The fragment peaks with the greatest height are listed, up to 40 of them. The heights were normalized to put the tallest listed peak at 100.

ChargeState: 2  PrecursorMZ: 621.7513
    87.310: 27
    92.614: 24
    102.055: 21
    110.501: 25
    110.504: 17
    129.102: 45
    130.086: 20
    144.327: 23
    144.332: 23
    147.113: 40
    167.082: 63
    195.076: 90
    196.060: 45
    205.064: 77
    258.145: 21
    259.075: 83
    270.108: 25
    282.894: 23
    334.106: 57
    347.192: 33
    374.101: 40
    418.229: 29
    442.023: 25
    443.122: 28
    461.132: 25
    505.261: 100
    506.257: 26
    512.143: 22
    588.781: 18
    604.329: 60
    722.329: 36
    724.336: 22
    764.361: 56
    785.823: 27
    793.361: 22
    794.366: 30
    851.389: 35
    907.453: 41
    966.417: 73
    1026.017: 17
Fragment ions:
147.113	y1
347.192	y3
418.229	y4
505.261	y5
604.329	y6
764.361	y7
851.389	y8
966.417	y9
129.102	y1-H2O
130.086	y1-NH3
258.145	y2-H2O
259.075	b2-H2O
374.101	b3-H2O
461.132	b4-H2O
102.055	a1
Top hit: EM[+15.9949]DSC[+57.0215]VSAAEK, 99%
Modified residues: oxidation on M2 and carbamidomethylation on C5; Monoisotopic mass: 1241.4904 Da; Mass error: -1.9 ppm; Share of listed intensity explained: 45%; Measured neutral mass: 1241.488 Da; Order not shown by the fragments: E1-M2, A9-E10

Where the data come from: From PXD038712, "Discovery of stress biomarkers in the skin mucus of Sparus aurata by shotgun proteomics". The biological material was derived from Sparus aurata. For digestion, trypsin was used. Instrument of acquisition: Q Exactive.